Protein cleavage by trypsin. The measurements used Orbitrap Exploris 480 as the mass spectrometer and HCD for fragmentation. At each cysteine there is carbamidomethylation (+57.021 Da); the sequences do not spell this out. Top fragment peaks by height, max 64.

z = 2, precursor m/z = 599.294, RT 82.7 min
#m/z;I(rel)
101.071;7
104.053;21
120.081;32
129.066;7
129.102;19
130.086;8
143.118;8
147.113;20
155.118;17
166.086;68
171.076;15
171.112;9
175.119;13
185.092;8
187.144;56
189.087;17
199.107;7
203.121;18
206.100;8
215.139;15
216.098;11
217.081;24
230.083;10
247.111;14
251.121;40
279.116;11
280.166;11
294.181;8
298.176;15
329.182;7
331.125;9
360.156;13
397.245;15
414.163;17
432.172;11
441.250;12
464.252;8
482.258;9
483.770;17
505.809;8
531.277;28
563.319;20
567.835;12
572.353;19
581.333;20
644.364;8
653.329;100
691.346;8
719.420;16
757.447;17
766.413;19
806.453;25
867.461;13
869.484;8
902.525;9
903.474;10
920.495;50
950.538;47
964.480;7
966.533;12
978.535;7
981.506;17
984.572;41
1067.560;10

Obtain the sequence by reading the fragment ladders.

The neutral mass of the precursor (m/z 599.294, 2+) is 1196.573 Da.

y series, read from the C-terminus, starting from water plus a proton (19.018):
y1 147.113: +128.095 = K
y2 294.181: +147.068 = F
y3 441.250: +147.069 = F
y5 653.329: +212.079 = tentatively D + P, order unknown
y6 766.413: +113.084 = L/I
y7 867.461: +101.048 = T
y8 981.506: +114.045 = N
Whole peptide (MH+) minus the last y ion: 216.07 = tentatively D + T, or E + S, order unknown

The b series is read from the N-terminus and starts from a proton (1.007):
b2 217.081: +216.074 = tentatively D + T, or E + S, order unknown
b3 331.125: +114.044 = N
b4 432.172: +101.047 = T

So far the sequence reads [216.074 Da]NTL[212.079 Da]FFK, with masses in place of the unread parts. Leu and Ile weigh the same, so both are written L.

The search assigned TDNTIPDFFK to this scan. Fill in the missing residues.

- TD: calculated 216.075, observed 216.074
- PD: calculated 212.080, observed 212.079
Peptide mass: 1196.571 Da (calculated).

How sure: 99%
Matched peaks: 653.329 y5, 120.081 imm F, 217.081 b2, 147.113 y1, 766.413 y6, 129.102 y1-18, 414.163 b4-18, 189.087 a2, 981.506 y8, 867.461 y7, 360.156 internal-PDF, 441.250 y3, 432.172 b4, 331.125 b3, 294.181 y2, 130.086 y1-17, 964.480 y8-17, 329.182 internal-NTI
Probably mixed in: MFNSFGNILR, charge 2, m/z 599.81; its peaks: 175.119 y1, 279.116 b2, 572.353 y5, 719.420 y6, 806.453 y7, 920.495 y8, 1067.560 y9